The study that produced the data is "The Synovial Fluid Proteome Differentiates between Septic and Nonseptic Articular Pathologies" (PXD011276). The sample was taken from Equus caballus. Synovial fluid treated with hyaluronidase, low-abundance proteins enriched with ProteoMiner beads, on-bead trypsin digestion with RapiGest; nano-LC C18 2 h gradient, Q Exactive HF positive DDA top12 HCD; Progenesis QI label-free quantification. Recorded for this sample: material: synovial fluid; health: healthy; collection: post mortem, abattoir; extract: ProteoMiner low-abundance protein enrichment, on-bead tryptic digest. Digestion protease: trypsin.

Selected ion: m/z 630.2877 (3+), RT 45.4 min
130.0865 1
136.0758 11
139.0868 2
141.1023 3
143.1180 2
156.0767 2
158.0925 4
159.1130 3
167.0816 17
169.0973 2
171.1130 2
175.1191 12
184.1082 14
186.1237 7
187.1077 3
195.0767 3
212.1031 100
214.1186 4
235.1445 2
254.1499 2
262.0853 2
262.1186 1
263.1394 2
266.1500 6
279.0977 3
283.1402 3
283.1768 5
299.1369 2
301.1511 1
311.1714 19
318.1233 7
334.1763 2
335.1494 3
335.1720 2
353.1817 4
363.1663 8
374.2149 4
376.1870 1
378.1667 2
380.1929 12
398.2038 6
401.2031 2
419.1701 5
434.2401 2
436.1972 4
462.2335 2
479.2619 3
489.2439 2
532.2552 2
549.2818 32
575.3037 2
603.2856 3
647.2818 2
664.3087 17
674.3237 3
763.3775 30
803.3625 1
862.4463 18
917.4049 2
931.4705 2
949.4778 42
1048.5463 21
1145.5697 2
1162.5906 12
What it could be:
1) YDYVAVFNGGEANDAQR | 0.90
Modified residues: none; Molecular formula: C82H117N23O29; Calculated monoisotopic mass: 1887.8388 Da; Share of listed intensity explained: 9%; Bonds covered: 8 of 16; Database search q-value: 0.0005
Annotation: imm Y = 136.0758, y1-NH3 = 158.0925, y1 = 175.1191, b2 = 279.0977, y3 = 374.2149, y4 = 489.2439, y5 = 603.2856, y6 = 674.3237, y7 = 803.3625, y9 = 917.4049